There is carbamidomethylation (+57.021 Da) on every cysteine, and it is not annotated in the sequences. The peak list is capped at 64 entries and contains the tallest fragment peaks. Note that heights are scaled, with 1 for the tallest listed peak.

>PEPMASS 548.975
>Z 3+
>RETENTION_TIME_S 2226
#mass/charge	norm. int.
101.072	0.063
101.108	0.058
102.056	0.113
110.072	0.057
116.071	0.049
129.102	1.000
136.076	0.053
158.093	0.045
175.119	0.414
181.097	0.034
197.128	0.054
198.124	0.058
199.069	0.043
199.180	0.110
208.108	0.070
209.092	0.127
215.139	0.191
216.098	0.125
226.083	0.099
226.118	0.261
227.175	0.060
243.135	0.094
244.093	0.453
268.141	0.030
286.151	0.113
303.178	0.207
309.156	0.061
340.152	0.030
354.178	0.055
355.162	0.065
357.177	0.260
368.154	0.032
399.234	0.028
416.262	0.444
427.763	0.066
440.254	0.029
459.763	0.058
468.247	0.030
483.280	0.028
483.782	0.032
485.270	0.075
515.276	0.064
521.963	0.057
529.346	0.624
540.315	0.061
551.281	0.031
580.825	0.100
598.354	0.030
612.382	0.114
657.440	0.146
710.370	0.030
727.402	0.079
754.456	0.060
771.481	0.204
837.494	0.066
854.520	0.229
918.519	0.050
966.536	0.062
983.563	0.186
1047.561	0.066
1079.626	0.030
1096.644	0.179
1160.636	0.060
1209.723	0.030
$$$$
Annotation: 175.12 y(1) | 303.18 y(2) | 416.26 y(3) | 529.35 y(4) | 657.44 y(5) | 771.48 y(6) | 918.52 y(7) | 459.76 y(7)^2+ | 1047.56 y(8) | 1160.64 y(9) | 580.83 y(9)^2+ | 485.27 b(4) | 598.35 b(5) | 727.40 b(6) | 158.09 y(1)-NH3 | 286.15 y(2)-NH3 | 399.23 y(3)-NH3 | 754.46 y(6)-NH3 | 854.52 y(7)-CH4SO | 427.76 y(7)-CH4SO^2+ | 983.56 y(8)-CH4SO | 515.28 y(8)-H2O^2+ | 1096.64 y(9)-CH4SO | 1209.72 y(10)-CH4SO | 226.12 b(2)-NH3 | 354.18 b(3)-H2O | 355.16 b(3)-NH3 | 468.25 b(4)-NH3 | 710.37 b(6)-NH3 | 101.11 a(1) | 199.18 internal IL-CO | 215.14 internal EI-CO | 216.10 internal NE-CO | 226.08 internal NE-H2O | 227.18 internal IL | 243.14 internal EI | 244.09 internal NE | 357.18 internal NEI | 101.07 imm. Q | 102.06 imm. E
Shortlist:
- KNEILEM[Oxidation]NKLIQR [99%]
PTMs: oxidation on M7
Intensity explained: 72%
Source protein: Keratin, type II cuticular Hb2 (KRT82, Q9NSB4)
Position in protein: 333-345
Residues whose order the peaks leave open: K1-I4

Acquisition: The sample analysed here came from Homo sapiens. The digest was prepared with trypsin. Ion dissociation was performed by HCD.